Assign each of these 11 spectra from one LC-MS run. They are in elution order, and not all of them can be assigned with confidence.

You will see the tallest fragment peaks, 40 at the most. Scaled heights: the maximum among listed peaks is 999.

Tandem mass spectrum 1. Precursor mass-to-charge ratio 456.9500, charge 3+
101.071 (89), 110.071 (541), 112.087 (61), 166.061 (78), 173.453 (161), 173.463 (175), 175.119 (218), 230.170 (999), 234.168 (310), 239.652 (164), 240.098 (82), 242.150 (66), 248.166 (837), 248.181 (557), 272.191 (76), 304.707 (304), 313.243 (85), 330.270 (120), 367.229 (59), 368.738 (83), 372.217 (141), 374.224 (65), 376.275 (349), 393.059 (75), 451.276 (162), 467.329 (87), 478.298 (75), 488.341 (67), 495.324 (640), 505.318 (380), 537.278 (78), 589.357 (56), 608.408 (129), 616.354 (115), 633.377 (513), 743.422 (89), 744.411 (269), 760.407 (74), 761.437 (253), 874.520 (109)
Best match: K[TMT6plex]HLQQEK[TMT6plex], 55%; alternatively [TMT6plex]-KHLQQEK[TMT6plex], 30%; alternatively something else, 15%
Positional isomers that this scan does not fully resolve.
Fragment annotation (best match): imm(Q) at 101.071, imm(H) at 110.071, whole tag at 230.170, b2-NH3^2+ at 239.652, LQ internal at 242.150, b2^2+ at 248.166, b3^2+ at 304.707, a1 at 330.270, b4^2+ at 368.738, y4-H2O^2+ at 372.217, y1 at 376.275, p-NH3^3+ at 451.276, a2 at 467.329, b2-NH3 at 478.298, b2 at 495.324, y2 at 505.318, b3 at 608.408, y3-NH3 at 616.354, y3 at 633.377, y4-H2O at 743.422, y4-NH3 at 744.411, y4 at 761.437, y5 at 874.520

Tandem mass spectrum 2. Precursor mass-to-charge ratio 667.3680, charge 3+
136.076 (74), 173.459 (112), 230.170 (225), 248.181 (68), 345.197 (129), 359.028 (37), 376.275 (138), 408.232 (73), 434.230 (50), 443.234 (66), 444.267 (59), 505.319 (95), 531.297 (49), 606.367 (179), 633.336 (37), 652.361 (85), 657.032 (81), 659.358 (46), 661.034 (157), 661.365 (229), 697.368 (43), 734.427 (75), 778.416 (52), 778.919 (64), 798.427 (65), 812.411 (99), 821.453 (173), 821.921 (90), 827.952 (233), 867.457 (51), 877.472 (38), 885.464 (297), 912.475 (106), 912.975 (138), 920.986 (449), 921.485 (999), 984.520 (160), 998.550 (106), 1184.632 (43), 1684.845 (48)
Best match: [TMT6plex]-DVSQRSIYSQTEK[TMT6plex] isolated at M+1, 99%
Fragment annotation: imm(Y) at 136.076, whole tag at 230.170, b1 at 345.197, y1 at 376.275, b5^2+ at 408.232, b6-NH3^2+ at 443.234, b2 at 444.267, y2 at 505.319, b3 at 531.297, y3 at 606.367, b9^2+ at 633.336, b4 at 659.358, p-H2O^3+ at 661.034, p-H2O^3+ isotope at 661.365, b10^2+ at 697.368, y4 at 734.427, y11^2+ at 778.416, y11^2+ isotope at 778.919, b5-NH3 at 798.427, b12^2+ at 812.411, y5 at 821.453, y12^2+ at 827.952, b6-NH3 at 885.464, y6 at 984.520, b7-NH3 at 998.550, y8 at 1184.632

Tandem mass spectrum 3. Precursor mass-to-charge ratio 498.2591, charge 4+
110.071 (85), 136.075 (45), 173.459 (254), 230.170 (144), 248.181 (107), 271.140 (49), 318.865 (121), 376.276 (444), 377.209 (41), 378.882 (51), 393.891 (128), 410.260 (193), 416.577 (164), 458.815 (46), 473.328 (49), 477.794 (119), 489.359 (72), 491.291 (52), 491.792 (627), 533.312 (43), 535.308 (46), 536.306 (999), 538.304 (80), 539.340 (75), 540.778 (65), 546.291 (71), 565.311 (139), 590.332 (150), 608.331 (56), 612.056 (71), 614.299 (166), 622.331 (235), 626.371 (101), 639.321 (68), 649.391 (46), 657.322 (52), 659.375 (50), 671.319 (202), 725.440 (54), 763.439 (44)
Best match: [TMT6plex]-K[TMT6plex]YS[Phospho]YM[Oxidation]NIC[Carbamidomethyl]K[TMT6plex], 99%
Fragment annotation: imm(Y) at 136.075, whole tag at 230.170, y1 at 376.276, b3-H3PO4^2+ at 410.260, b4-H3PO4^2+ at 491.792, y2 at 536.306, b4^2+ at 540.778, b5-H3PO4^2+ at 565.311, b5^2+ at 614.299, b6-H3PO4^2+ at 622.331, y3 at 649.391, b6^2+ at 671.319, y4 at 763.439

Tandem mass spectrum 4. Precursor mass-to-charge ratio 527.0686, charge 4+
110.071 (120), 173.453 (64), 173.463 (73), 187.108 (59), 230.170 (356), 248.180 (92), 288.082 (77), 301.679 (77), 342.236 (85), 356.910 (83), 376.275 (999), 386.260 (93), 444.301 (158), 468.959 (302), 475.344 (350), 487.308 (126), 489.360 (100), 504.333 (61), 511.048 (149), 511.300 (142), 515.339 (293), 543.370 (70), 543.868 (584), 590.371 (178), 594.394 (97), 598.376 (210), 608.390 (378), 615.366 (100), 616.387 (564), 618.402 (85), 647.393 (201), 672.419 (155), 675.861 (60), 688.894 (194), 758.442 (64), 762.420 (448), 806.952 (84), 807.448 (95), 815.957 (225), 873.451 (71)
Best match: [TMT6plex]-TLATIK[TMT6plex]EQN[Deamidated]GDVK[TMT6plex], 99%
Fragment annotation: whole tag at 230.170, N[Deamidated]GD internal at 288.082, y1 at 376.275, b2 at 444.301, y2 at 475.344, K[TMT6plex]E internal at 487.308, b3 at 515.339, b6^2+ at 543.868, y3 at 590.371, b4-H2O at 598.376, b7^2+ at 608.390, K[TMT6plex]EQ internal at 615.366, b4 at 616.387, y4 at 647.393, b8^2+ at 672.419, y8^2+ at 688.894, b10^2+ at 758.442, y5 at 762.420, b11-H2O^2+ at 806.952, b11-NH3^2+ at 807.448, b11^2+ at 815.957, y6-NH3 at 873.451

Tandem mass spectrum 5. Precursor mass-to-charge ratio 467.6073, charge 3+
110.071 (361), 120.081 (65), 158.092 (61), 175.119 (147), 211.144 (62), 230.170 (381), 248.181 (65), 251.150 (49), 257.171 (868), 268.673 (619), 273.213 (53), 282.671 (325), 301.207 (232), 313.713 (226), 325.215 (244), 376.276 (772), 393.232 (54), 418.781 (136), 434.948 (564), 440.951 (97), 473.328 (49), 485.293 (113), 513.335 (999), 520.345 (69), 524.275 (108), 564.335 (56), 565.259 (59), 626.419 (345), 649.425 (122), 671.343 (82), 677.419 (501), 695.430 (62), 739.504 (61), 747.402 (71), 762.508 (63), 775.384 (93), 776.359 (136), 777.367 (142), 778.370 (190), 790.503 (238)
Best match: [TMT6plex]-APS[Phospho]PLLHK[TMT6plex], 95%
Fragment annotation: imm(H) at 110.071, PL internal at 211.144, whole tag at 230.170, LH internal at 251.150, y2^2+ at 257.171, a1 at 273.213, b1 at 301.207, y3^2+ at 313.713, y1 at 376.276, y5^2+ at 418.781, p-H3PO4^3+ at 434.948, y2 at 513.335, b4-H3PO4 at 564.335, b3 at 565.259, y3 at 626.419, b5-H3PO4 at 677.419, y4 at 739.504, b6-H3PO4 at 790.503

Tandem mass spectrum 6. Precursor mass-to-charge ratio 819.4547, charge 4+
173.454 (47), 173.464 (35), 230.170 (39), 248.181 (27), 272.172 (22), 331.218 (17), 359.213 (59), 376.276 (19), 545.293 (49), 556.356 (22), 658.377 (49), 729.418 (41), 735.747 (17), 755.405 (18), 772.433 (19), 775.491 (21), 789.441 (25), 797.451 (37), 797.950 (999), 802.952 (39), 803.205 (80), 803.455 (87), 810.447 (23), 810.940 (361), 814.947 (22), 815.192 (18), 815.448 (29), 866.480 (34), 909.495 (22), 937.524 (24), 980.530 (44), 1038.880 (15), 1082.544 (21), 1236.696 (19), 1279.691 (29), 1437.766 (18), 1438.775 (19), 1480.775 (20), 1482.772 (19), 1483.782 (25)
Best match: [TMT6plex]-TSNK[TMT6plex]PLM[Oxidation]IIHHLDEC[Carbamidomethyl]PHSQALK[TMT6plex] isolated at M+2, 55%; alternatively something else, 45%
Fragment annotation: whole tag at 230.170, b1 at 331.218, y1 at 376.276, b15^3+ at 755.405, y5 at 775.491, p-CH4SO^4+ at 802.952, p-CH4SO^4+ isotope at 803.205, p-CH4SO^4+ 2nd isotope at 803.455

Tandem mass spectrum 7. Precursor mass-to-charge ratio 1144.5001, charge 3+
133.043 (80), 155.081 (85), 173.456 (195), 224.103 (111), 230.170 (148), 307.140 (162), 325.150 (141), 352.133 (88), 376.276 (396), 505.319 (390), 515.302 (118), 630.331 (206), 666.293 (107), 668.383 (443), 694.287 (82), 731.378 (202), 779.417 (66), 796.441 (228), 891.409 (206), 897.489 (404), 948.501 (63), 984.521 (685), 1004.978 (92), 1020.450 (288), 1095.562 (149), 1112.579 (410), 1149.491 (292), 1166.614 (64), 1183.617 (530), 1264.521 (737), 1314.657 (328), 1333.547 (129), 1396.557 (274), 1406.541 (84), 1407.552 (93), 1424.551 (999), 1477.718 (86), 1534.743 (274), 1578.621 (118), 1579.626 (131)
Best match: [TMT6plex]-GK[Succinyl]DTC[Carbamidomethyl]EEDC[Carbamidomethyl]PGSTMGYMAQSTQYEK[TMT6plex], 90%
Fragment annotation: imm(C(cam)) at 133.043, PG internal at 155.081, whole tag at 230.170, MGY internal at 352.133, y1 at 376.276, y2 at 505.319, b2 at 515.302, b3 at 630.331, y3 at 668.383, b4 at 731.378, y4-NH3 at 779.417, y4 at 796.441, b5 at 891.409, y5 at 897.489, y6 at 984.521, b6 at 1020.450, y7-NH3 at 1095.562, y7 at 1112.579, b7 at 1149.491, y8 at 1183.617, b8 at 1264.521, y9 at 1314.657, a9 at 1396.557, b9-H2O at 1406.541, b9-H2O isotope at 1407.552, b9 at 1424.551, y10 at 1477.718, y11 at 1534.743, b11 at 1578.621, b11 isotope at 1579.626

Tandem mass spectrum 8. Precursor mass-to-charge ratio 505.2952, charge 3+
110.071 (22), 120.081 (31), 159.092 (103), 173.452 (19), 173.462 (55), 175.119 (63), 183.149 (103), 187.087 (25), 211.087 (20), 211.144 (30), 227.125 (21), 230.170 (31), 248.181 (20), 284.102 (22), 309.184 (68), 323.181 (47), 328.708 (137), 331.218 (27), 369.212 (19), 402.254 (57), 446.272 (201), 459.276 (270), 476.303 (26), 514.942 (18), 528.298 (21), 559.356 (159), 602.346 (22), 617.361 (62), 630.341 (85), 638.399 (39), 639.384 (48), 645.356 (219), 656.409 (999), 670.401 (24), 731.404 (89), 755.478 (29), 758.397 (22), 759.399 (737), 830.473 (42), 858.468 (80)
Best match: [TMT6plex]-TAGWNVPIGTLR, 99%
Fragment annotation: imm(W) at 159.092, y1 at 175.119, PI-CO internal at 183.149, PI internal at 211.144, whole tag at 230.170, y6^2+ at 328.708, b1 at 331.218, PIGT internal at 369.212, b2 at 402.254, y4 at 446.272, b3 at 459.276, y9^2+ at 528.298, y5 at 559.356, a4 at 617.361, y6-H2O at 638.399, y6-NH3 at 639.384, b4 at 645.356, y6 at 656.409, a5 at 731.404, y7 at 755.478, b5 at 759.399, a6 at 830.473, b6 at 858.468

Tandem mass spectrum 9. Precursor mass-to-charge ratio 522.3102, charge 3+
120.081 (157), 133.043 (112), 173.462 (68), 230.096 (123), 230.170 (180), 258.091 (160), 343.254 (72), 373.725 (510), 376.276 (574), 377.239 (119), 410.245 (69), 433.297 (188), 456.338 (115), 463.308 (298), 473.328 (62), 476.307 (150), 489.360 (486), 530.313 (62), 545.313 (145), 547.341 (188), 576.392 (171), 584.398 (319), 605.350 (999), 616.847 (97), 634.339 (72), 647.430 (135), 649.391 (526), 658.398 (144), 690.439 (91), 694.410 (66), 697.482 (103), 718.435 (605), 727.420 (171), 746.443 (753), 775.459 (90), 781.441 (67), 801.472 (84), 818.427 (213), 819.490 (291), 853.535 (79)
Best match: [TMT6plex]-ISDLC[Carbamidomethyl]VALSK[TMT6plex] isolated at M+1, 99%
Fragment annotation: imm(C(cam)) at 133.043, whole tag at 230.170, b1 at 343.254, y1 at 376.276, y2 at 463.308, b3 at 545.313, y3 at 576.392, y4 at 647.430, b4 at 658.398, b5 at 818.427

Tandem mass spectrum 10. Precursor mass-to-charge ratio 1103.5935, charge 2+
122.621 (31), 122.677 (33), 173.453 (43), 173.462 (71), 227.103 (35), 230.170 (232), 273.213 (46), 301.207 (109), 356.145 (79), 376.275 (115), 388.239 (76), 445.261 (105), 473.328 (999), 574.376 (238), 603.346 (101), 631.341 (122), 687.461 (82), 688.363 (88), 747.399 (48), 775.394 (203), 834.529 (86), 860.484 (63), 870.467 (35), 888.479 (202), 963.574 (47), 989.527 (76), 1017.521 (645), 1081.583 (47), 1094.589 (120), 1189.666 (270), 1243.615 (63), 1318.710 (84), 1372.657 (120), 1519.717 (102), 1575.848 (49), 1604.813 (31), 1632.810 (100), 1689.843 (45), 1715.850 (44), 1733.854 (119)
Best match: [TMT6plex]-ASGWGSIEPEEFLTPK[TMT6plex], 99%
Fragment annotation: EP internal at 227.103, whole tag at 230.170, a1 at 273.213, b1 at 301.207, EPE internal at 356.145, y1 at 376.275, b2 at 388.239, b3 at 445.261, y2 at 473.328, y3 at 574.376, a4 at 603.346, b4 at 631.341, y4 at 687.461, b5 at 688.363, a6 at 747.399, b6 at 775.394, y5 at 834.529, a7 at 860.484, b7-H2O at 870.467, b7 at 888.479, y6 at 963.574, a8 at 989.527, b8 at 1017.521, p-H2O^2+ at 1094.589, y8 at 1189.666, b10 at 1243.615, y9 at 1318.710, b11 at 1372.657, b12 at 1519.717, y12 at 1575.848, a13 at 1604.813, b13 at 1632.810, b14-H2O at 1715.850, b14 at 1733.854

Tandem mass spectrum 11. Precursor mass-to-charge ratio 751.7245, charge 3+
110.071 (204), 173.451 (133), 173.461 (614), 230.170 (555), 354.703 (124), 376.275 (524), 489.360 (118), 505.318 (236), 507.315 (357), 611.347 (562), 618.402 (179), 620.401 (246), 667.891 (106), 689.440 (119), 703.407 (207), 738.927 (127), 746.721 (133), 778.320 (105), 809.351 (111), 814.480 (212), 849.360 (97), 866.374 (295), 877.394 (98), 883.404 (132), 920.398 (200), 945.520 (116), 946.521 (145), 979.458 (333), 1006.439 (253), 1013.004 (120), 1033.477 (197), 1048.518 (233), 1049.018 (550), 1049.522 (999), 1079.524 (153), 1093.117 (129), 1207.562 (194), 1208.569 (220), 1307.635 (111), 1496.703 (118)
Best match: [TMT6plex]-EGDYDGLVEVMGHLMK[TMT6plex] isolated at M+2, 99%
Fragment annotation: imm(H) at 110.071, whole tag at 230.170, y1 at 376.275, y2 at 507.315, y3 at 620.401, b5 at 809.351, y5 at 814.480, b6 at 866.374, y6 at 945.520, y6 isotope at 946.521, b7 at 979.458, b9 at 1207.562, b9 isotope at 1208.569

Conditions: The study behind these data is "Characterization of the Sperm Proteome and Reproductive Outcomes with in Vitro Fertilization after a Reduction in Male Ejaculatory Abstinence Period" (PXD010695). Sample: Homo sapiens. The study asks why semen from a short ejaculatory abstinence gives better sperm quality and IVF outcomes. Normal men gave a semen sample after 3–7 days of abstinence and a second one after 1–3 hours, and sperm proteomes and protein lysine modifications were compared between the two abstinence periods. Sample details: material: sperm from semen; clinical group: normal. Proteolytic enzyme: trypsin. Setup: Orbitrap Fusion, HCD.